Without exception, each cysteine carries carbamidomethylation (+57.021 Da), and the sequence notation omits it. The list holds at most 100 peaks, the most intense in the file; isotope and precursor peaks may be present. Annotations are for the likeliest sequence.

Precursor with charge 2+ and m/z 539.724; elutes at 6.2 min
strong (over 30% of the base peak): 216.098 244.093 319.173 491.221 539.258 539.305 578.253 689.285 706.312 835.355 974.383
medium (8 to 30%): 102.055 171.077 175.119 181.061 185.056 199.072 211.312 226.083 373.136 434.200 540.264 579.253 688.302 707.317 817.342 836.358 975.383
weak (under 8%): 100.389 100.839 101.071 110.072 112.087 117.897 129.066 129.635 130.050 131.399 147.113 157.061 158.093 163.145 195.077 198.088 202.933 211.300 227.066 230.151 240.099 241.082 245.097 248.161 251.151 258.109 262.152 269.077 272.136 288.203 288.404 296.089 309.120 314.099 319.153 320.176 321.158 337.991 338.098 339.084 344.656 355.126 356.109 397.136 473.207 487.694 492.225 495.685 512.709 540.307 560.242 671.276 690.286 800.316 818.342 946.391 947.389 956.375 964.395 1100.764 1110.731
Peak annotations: immonium Q (101.071), immonium E (102.055), immonium R-NH3 (112.087), y1-NH3 (158.093), y1 (175.119), a2 (216.098), b2-H2O (226.083), b2-NH3 (227.066), internal-EQ-H2O (240.099), b2 (244.093), b2 iso1 (245.097), internal-EQ (258.109), y2 (262.152), y3 (319.173), y3 iso1 (320.176), y7-H2O++ (344.656), b3-H2O (355.126), b3-NH3 (356.109), b3 (373.136), y4 (434.200), y5-H2O (473.207), y5 (491.221), y5 iso1 (492.225), y6-H2O (560.242), y6 (578.253), y6 iso1 (579.253), y7-H2O (688.302), y7-NH3 (689.285), y7-NH3 iso1 (690.286), y7 (706.312), y7 iso1 (707.317), y8-H2O (817.342), y8-H2O iso1 (818.342), y8 (835.355), y8 iso1 (836.358), y9-H2O (946.391), y9-H2O iso1 (947.389), y9 (964.395)
First choice: NEEQSGDGSR (0.99)
Modified residues: none
Formula: C39H63N15O21
Explained intensity: 68%
Protein match: Filaggrin (FLG, P20930)
Protein's organism: Homo sapiens
Neutral mass: 1077.433 Da

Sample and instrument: Organism(s): Homo sapiens. Experimental condition: material: stimulated saliva; extract: LysC and trypsin digest; method: nano-LC C18 reversed phase, Q Exactive HF, top12 DDA HCD. Proteins were cut into peptides with trypsin. Fragmentation technique: HCD.